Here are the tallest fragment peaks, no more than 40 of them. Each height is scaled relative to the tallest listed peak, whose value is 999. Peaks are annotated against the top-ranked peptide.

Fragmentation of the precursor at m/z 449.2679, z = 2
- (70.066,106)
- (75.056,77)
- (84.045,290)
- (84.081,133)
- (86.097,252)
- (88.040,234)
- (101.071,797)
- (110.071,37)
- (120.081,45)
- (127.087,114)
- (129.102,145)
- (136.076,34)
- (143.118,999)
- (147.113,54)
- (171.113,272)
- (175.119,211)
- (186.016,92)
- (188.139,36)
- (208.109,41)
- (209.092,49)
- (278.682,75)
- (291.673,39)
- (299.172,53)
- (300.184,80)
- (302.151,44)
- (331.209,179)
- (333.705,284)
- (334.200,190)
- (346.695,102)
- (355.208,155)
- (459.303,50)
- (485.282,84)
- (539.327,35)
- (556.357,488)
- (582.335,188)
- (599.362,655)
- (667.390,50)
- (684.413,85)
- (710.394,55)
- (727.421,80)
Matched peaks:
m/z 175.12: y1 +R
m/z 331.21: y3 +GV
m/z 599.36: y5 +PK(+43.01)
m/z 300.18: y5++
m/z 727.42: y6 +Q
m/z 171.11: b2 +GI
m/z 299.17: b3 +Q
m/z 485.28: y4-NH3
m/z 582.34: y5-NH3
m/z 291.67: y5-NH3++
m/z 710.39: y6-NH3
m/z 143.12: a2
m/z 70.07: imm. P
m/z 84.05: imm. Q-NH3
m/z 86.10: imm. L/I
m/z 101.07: imm. Q
Candidate peptides:
  GIQPK(+43.01)GVR, probability 0.80
Measured neutral mass: 896.521 Da

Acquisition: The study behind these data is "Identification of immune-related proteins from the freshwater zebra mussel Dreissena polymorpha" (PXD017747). The sample material stems from Dreissena polymorpha. Protein cleavage by trypsin. Tandem mass spectra were obtained on Q Exactive HF.